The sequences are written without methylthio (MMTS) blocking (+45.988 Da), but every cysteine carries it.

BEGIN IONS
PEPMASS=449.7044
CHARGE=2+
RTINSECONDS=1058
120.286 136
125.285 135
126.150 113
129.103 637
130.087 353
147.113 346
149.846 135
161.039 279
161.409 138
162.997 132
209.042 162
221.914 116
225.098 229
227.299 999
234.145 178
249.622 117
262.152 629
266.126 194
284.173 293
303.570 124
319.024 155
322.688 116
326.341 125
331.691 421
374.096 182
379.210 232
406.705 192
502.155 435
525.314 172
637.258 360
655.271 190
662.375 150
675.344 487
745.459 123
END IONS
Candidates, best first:
* SCHQIHK (confidence 95%)
Modified residues: only the fixed ones; Calculated mass: 897.3949 Da; Mass error: -0.8 ppm; Share of listed intensity explained: 39%; Bond coverage: 5 of 6; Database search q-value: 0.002
Peaks accounted for:
mz,ion
129.103,y1-H2O+
130.087,y1-NH3+
147.113,y1+
209.042,a2+
284.173,y2+
331.691,y5++
374.096,b3+
379.210,internal-HQI
502.155,b4+
525.314,y4+
662.375,y5+

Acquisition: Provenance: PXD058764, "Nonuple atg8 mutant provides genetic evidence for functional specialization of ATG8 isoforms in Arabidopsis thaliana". Sample species: Arabidopsis thaliana. Sample details: strain: Col-0; material: seedlings, 7-day-old; extract: streptavidin pull-down of biotinylated proteins, on-bead trypsin digest. Proteins were cut into peptides with trypsin. Setup: Orbitrap Exploris 480, HCD.